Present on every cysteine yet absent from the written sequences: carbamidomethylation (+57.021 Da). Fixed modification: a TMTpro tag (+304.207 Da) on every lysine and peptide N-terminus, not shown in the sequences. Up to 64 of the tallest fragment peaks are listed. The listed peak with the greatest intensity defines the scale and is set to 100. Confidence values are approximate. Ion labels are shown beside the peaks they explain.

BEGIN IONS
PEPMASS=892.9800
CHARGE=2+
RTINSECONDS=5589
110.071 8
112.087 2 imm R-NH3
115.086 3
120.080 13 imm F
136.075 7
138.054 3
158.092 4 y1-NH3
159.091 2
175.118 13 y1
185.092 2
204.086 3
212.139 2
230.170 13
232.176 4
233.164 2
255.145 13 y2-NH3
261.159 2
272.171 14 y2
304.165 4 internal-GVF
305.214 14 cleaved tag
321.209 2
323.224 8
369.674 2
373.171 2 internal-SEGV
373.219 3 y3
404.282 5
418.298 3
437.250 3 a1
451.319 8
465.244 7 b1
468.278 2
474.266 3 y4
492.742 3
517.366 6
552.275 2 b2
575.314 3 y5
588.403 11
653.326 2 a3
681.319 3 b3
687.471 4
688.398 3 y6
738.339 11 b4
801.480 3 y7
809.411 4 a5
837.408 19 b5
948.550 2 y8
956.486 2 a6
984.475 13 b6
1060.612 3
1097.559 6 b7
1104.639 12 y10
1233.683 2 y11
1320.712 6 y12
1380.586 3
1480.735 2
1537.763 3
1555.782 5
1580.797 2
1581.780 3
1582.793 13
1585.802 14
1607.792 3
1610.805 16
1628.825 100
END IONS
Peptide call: CSEGVFLLTTTPR
Estimated probability: 0.99
Molecular formula: C72[13C]7H130N18[15N]2O24S
Backbone bonds with an ion: 12 of 12
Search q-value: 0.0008
Organism: Mus musculus
Stretches of unproven order: none

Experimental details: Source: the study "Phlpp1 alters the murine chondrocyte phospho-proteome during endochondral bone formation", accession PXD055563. This sample is of Mus musculus origin. The sample: material: chondrocytes; extract: total protein (unenriched); fraction: 09. Protease: trypsin. Instrument for these spectra: Orbitrap Fusion Lumos.